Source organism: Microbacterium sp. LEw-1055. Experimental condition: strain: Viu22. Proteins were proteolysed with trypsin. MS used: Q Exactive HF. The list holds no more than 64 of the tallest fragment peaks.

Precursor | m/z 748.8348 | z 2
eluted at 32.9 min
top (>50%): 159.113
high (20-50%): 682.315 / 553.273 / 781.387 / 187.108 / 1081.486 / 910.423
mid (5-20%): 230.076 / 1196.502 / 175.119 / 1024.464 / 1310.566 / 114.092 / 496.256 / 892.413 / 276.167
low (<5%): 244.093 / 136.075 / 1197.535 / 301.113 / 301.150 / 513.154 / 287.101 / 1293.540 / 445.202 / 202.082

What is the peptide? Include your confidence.
* SVNDGNEVEGGYTR (prob. 0.99)

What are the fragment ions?
immonium Y = 136.075, a_2 = 159.113, y_1 = 175.119, b_2 = 187.108, internal-ND-28 = 202.082, internal-ND = 230.076, internal-NE = 244.093, y_2 = 276.167, internal-NDG = 287.101, internal-GNE = 301.113, b_3 = 301.150, y_4 = 496.256, y_5 = 553.273, y_6 = 682.315, y_7 = 781.387, y_8-18 = 892.413, y_8 = 910.423, y_9 = 1024.464, y_10 = 1081.486, y_11 = 1196.502, y_12-17 = 1293.540, y_12 = 1310.566

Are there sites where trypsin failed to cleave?
Zero.